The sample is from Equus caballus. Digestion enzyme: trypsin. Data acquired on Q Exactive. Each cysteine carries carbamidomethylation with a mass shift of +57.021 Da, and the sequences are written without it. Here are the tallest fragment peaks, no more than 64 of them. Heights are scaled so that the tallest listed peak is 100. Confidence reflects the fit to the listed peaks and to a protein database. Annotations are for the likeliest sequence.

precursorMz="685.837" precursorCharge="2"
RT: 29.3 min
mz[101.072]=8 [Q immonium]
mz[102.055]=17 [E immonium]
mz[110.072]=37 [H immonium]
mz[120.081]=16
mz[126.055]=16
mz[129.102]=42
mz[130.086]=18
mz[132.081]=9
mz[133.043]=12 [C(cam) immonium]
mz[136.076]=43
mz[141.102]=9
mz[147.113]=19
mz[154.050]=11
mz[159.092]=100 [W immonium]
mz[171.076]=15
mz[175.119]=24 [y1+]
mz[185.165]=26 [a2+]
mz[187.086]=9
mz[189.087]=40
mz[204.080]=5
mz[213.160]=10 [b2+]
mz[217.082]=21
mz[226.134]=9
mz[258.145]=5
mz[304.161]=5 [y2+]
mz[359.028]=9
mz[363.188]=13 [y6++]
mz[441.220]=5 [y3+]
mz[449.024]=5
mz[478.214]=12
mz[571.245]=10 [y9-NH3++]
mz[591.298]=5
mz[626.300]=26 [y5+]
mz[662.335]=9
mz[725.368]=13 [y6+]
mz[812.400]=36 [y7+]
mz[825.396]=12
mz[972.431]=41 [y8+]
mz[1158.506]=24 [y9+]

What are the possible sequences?
VLWCSVGQHER (99%)

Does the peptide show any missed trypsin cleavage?
No site was missed.

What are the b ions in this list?
b2.